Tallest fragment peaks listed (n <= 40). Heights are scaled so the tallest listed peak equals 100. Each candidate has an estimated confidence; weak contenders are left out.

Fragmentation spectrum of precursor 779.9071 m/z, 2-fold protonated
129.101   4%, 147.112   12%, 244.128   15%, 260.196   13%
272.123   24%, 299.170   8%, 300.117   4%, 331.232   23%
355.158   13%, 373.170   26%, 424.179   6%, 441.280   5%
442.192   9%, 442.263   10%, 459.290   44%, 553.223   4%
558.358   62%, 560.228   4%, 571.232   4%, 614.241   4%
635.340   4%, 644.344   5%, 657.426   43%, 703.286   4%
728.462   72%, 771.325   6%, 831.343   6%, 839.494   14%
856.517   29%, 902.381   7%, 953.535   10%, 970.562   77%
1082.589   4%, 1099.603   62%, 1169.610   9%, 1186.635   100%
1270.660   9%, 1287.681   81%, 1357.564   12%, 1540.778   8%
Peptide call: DGVTSENQAVVQAIK
Confidence: 99%
Alternative assignments: -
Formula: C65H111N19O25
Calculated monoisotopic mass: 1557.7999 Da
Precursor mass error: -0.1 ppm
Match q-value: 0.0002
Neutral mass: 1557.800 Da
Residues the ladder does not order: D1-V3
Ions assigned: 1186.635 y11+ | 1287.681 y12+ | 970.562 y9+ | 728.462 y7+ | 558.358 y5+ | 1099.603 y10+ | 459.290 y4+ | 657.426 y6+ | 856.517 y8+ | 373.170 b4+ | 272.123 b3+ | 331.232 y3+ | 244.128 a3+ | 839.494 y8-NH3+ | 355.158 b4-H2O+ | 260.196 y2+ | 147.112 y1+ | 442.263 y4-NH3+ | 953.535 y9-NH3+ | 1270.660 y12-NH3+ | 1169.610 y11-NH3+ | 442.192 b5-H2O+ | 299.170 internal-QAV | 902.381 b9+ | 831.343 b8+ | 441.280 y4-H2O+ | 644.344 y12++ | 635.340 y12-H2O++ | 129.101 y1-H2O+ | 571.232 b6-H2O+ | 703.286 b7+

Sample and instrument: Material from Arabidopsis thaliana was analysed. Soluble leaf proteins immunoprecipitated with anti-YFP µMACS beads; TCA precipitation, microwave trypsin digestion, optional Phoenix cleanup; nanoAcquity C18 90-min gradient, Q Exactive DDA top12 HCD; MaxQuant. Sample conditions: strain: Col-0; extract: anti-YFP co-immunoprecipitate. The proteins were cleaved with trypsin. Spectra from Q Exactive. Where isotope peaks gave a fragment's charge, it was converted to its singly charged m/z.